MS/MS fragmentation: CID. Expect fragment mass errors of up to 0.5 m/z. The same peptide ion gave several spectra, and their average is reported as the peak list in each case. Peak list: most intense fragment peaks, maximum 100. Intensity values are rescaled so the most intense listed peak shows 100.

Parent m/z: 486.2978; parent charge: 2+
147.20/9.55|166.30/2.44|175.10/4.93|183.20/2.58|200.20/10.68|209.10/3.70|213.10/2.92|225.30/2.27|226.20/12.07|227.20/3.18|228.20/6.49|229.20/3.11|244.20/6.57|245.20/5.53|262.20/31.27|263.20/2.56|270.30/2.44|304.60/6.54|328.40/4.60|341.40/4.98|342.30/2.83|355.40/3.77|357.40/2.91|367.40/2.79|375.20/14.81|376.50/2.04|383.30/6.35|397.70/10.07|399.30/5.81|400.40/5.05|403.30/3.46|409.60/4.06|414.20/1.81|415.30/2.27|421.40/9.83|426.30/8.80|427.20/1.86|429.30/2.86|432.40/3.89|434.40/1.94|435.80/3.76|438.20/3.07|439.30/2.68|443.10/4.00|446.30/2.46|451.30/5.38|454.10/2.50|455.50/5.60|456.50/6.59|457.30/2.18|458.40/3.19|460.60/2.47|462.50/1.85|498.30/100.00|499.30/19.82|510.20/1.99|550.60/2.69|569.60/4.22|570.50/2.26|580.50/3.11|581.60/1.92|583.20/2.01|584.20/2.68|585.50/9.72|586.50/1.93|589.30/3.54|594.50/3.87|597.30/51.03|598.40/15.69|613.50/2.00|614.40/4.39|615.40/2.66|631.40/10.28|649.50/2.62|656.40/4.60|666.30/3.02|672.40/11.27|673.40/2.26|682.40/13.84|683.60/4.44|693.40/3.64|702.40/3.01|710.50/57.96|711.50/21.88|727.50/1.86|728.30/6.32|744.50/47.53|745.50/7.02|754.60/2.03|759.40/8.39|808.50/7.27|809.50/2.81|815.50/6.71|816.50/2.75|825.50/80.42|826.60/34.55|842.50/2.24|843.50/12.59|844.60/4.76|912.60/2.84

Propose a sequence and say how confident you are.
1. RLLDVLDK, probability 99%

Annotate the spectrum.
m/z 147.20: y1 +K
m/z 262.20: y2 +D
m/z 375.20: y3 +L
m/z 589.30: y5 +DV
m/z 702.40: y6 +L
m/z 815.50: y7 +L
m/z 270.30: b2 +RL
m/z 383.30: b3 +L
m/z 498.30: b4 +D
m/z 597.30: b5 +V
m/z 710.50: b6 +L
m/z 825.50: b7 +D
m/z 693.40: b6-NH3
m/z 808.50: b7-NH3
m/z 499.30: b4 iso1
m/z 598.40: b5 iso1
m/z 711.50: b6 iso1
m/z 809.50: b7-NH3 iso1
m/z 816.50: y7 iso1
m/z 826.60: b7 iso1

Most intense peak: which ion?
m/z 498.30 is due to b4, that is, the first 4 residues (RLLD), charge 1+.

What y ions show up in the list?
y1, y2, y3, y5, y6 and y7.